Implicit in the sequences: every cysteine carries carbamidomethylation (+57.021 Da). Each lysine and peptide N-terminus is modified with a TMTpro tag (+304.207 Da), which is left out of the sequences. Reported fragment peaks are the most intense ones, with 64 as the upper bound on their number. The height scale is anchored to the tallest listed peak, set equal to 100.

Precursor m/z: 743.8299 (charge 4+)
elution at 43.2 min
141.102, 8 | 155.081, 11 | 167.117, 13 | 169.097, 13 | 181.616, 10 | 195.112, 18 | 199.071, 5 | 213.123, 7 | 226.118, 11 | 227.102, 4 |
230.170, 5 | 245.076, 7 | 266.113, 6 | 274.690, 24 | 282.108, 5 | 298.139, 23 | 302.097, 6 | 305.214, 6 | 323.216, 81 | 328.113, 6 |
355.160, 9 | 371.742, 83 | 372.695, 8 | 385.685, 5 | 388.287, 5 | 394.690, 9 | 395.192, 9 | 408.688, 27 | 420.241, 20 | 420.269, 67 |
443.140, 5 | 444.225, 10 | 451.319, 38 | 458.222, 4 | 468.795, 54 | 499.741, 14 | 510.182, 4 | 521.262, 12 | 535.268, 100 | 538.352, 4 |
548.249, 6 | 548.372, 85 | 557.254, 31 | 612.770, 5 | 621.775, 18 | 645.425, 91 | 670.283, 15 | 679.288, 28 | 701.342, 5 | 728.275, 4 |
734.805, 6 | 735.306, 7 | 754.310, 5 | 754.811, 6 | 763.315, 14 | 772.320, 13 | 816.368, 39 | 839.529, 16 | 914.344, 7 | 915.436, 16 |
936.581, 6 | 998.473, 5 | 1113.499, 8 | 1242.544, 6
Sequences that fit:
* DDPS[Phospho]DVT[Phospho]DEDEGPAEPPPPPK, probability 99%
Modified residues: phosphorylation on S4 and phosphorylation on T7; Formula: C109[13C]14H190N24[15N]4O52P2; Precursor mass error: -0.2 ppm; Explained intensity: 72%; Bonds covered: 9 of 20; Source protein: Rab-like protein 6 (RABL6, Q3YEC7); Order taken from the database: P3-D5, V6-E15
Ions assigned:
141.102, 8 [int(PA-CO)] | 155.081, 11 [int(GP)] | 167.117, 13 [int(PP-CO)] | 169.097, 13 [int(PA)] | 181.616, 10 [none] | 195.112, 18 [int(PP)] | 199.071, 5 [none] | 213.123, 7 [none] | 226.118, 11 [int(GPA)] | 227.102, 4 [int(EP)] |
230.170, 5 [none] | 245.076, 7 [int(DE)] | 266.113, 6 [none] | 274.690, 24 [y_2++] | 282.108, 5 [none] | 298.139, 23 [int(PAE)] | 302.097, 6 [int(DEG)] | 305.214, 6 [tag ion] | 323.216, 81 [y_3++] | 328.113, 6 [none] |
355.160, 9 [int(EGPA)] | 371.742, 83 [y_4++] | 372.695, 8 [none] | 385.685, 5 [none] | 388.287, 5 [none] | 394.690, 9 [none] | 395.192, 9 [int(PAEP)] | 408.688, 27 [none] | 420.241, 20 [b_1] | 420.269, 67 [y_5++] |
443.140, 5 [none] | 444.225, 10 [none] | 451.319, 38 [y_1] | 458.222, 4 [none] | 468.795, 54 [y_6++] | 499.741, 14 [none] | 510.182, 4 [none] | 521.262, 12 [none] | 535.268, 100 [b_2] | 538.352, 4 [none] |
548.249, 6 [none] | 548.372, 85 [y_2] | 557.254, 31 [none] | 612.770, 5 [none] | 621.775, 18 [none] | 645.425, 91 [y_3] | 670.283, 15 [none] | 679.288, 28 [none] | 701.342, 5 [b_4-H3PO4] | 728.275, 4 [none] |
734.805, 6 [none] | 735.306, 7 [none] | 754.310, 5 [none] | 754.811, 6 [none] | 763.315, 14 [none] | 772.320, 13 [none] | 816.368, 39 [b_5-H3PO4] | 839.529, 16 [y_5] | 914.344, 7 [b_5] | 915.436, 16 [b_6-H3PO4] |
936.581, 6 [y_6] | 998.473, 5 [none] | 1113.499, 8 [none] | 1242.544, 6 [none]

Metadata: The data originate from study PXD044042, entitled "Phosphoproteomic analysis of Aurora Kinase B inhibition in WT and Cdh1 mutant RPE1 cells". Derived from Homo sapiens. Urea lysis, reduction/alkylation, LysC/trypsin digestion, TMT16 labelling, pooling, Fe-NTA phosphopeptide enrichment, StageTip desalting; hrMS2 on Orbitrap Eclipse (flow-through fractionated by basic reverse phase for RTS-SPS-MS3). The sample: strain: RPE1; material: cells; tmt mix: wild type and Cdh1 mutant, barasertib and untreated. The enzyme used for digestion was trypsin. Setup: Orbitrap Eclipse, HCD.